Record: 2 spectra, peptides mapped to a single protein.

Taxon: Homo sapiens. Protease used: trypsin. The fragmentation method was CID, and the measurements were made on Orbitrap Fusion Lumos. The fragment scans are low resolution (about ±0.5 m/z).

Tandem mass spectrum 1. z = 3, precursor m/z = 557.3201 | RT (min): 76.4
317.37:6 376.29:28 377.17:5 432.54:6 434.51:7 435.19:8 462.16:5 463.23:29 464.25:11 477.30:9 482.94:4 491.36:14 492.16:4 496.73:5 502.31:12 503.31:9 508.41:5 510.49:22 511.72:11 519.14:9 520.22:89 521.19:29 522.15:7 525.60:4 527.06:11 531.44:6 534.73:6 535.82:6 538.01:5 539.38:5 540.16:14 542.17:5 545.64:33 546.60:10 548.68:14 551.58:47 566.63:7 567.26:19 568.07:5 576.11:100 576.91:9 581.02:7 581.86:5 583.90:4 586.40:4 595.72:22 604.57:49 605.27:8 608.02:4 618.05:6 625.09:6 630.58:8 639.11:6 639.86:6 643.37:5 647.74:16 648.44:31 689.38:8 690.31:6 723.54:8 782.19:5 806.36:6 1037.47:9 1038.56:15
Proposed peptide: NLLHSLQSSGIGSK(+229.16), 0.99
Fragment annotation: b11^2 576.11, y3 520.22, b12^2 604.57, p-H2O^3 551.58, y3 isotope 521.19, y2 463.23, y1 376.29, b10-H2O^2 510.49, b13^2 647.74, y3-H2O 502.31, y2 isotope 464.25, b10 1037.47, b10^2 519.14, b7 806.36, y1 isotope 377.17, y8^2 496.73

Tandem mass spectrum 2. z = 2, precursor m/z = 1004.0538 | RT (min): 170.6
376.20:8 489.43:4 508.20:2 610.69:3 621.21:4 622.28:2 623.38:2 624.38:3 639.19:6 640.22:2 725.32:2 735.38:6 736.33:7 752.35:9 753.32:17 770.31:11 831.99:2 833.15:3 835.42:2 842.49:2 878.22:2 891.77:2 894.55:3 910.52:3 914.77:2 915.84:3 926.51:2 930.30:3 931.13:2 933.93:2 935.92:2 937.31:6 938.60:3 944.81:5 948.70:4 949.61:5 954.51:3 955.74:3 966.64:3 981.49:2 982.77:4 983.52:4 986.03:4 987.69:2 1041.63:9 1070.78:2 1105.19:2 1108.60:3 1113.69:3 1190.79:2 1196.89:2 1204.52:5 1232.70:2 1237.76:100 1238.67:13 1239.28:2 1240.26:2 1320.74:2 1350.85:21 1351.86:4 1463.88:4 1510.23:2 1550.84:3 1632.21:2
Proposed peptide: ENVNSLLPVFEEFLK(+229.16), 0.99
Fragment annotation: y8 1237.76, y9 1350.85, b7-NH3 753.32, y8 isotope 1238.67, b7 770.31, b7-H2O 752.35, y6 1041.63, y1 376.20, b9-NH3 949.61, y9 isotope 1351.86, y10 1463.88, y2 489.43, b9-H2O 948.70, b9 966.64, y12^2 833.15, b10 1113.69, a9 938.60, y5 894.55

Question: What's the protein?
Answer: Stalled ribosome sensor GCN1 (GCN1, Q92616).